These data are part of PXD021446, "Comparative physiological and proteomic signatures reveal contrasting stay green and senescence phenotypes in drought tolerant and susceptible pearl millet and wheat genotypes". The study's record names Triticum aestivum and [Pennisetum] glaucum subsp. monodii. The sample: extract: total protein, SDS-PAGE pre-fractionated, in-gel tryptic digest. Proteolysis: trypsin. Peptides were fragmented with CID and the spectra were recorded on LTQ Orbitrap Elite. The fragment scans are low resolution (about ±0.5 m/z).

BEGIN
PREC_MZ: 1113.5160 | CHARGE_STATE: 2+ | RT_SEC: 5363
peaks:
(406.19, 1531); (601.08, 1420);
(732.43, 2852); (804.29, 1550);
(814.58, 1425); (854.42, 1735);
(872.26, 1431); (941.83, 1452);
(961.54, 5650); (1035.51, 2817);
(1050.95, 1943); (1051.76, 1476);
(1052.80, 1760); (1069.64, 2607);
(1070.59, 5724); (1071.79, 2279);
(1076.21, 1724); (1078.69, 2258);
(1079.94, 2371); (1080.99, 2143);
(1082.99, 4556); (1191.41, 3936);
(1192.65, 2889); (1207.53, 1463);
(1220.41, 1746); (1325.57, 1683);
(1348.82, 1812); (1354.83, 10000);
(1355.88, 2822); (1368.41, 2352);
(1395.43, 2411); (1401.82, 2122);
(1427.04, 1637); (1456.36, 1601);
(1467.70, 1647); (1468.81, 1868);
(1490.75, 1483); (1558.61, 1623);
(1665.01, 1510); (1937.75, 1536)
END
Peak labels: 732.43 = y8, 854.42 = b8-H2O, 961.54 = y10, 1035.51 = b9, 1191.41 = y12, 1354.83 = y13, 1355.88 = y13 isotope, 1467.70 = y14, 1468.81 = y14 isotope, 1937.75 = b18
Interpretation: SQGDLEELYVMNDGISGEAAK (probable)
Modified residues: none; Calculated mass: 2225.0158 Da; Mass error: +0.7 ppm; Share of listed intensity explained: 36%; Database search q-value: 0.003; Measured neutral mass: 2225.017 Da; Order not shown by the fragments: S1-E7, V10-M11, N12-D13, G14-E18, A19-K21